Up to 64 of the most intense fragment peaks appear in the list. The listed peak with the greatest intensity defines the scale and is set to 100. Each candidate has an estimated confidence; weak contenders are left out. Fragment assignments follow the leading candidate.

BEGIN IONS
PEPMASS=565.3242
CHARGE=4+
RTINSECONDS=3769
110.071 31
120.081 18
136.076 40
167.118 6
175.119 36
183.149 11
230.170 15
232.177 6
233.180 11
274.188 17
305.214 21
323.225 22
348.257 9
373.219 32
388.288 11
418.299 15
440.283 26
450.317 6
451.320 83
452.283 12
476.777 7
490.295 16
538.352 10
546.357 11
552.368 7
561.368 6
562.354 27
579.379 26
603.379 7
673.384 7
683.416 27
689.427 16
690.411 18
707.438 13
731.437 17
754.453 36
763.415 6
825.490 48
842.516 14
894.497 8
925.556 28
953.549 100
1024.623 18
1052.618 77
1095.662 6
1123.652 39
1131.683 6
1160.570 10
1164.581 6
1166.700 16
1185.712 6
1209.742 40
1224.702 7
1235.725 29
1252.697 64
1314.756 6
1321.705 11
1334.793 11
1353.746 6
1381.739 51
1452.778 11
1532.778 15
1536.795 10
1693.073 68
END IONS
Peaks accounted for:
m/z 451.320: y(1)
m/z 579.379: y(2)
m/z 707.438: y(3)
m/z 418.299: b(1)
m/z 546.357: b(2)
m/z 683.416: b(3)
m/z 754.453: b(4)
m/z 825.490: b(5)
m/z 953.549: b(6)
m/z 1052.618: b(7)
m/z 1123.652: b(8)
m/z 1252.697: b(9)
m/z 1381.739: b(10)
m/z 1452.778: b(11)
m/z 561.368: y(2)-H2O
m/z 562.354: y(2)-NH3
m/z 689.427: y(3)-H2O
m/z 690.411: y(3)-NH3
m/z 925.556: a(6)
m/z 1024.623: a(7)
m/z 1095.662: a(8)
m/z 1224.702: a(9)
m/z 1353.746: a(10)
m/z 110.071: imm. H
m/z 305.214: cleaved tag
Putative peptide: [TMTpro]-LQHAAQVAEEAVQQK[TMTpro] (99%)
Elemental formula: C86[13C]14H166N24[15N]4O30
Error: +0.1 ppm
Matched intensity: 56%
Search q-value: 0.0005
Protein: Coiled-coil domain containing 177 (Ccdc177, D4A8V2)
Location: 591-605
Taxon: Rattus norvegicus
Measured neutral mass: 2257.268 Da
Order not fixed by the main ion series: none

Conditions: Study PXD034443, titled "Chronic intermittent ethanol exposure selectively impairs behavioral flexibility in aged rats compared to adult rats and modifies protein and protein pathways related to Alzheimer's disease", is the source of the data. The sample was sourced from Rattus norvegicus. Conditions of this sample: material: hippocampus; time: aged (70 weeks old at start); tmt mix: ethanol gavage and water gavage rats; fraction: 1. Proteolysis was carried out with trypsin. Instrument: Q Exactive HF.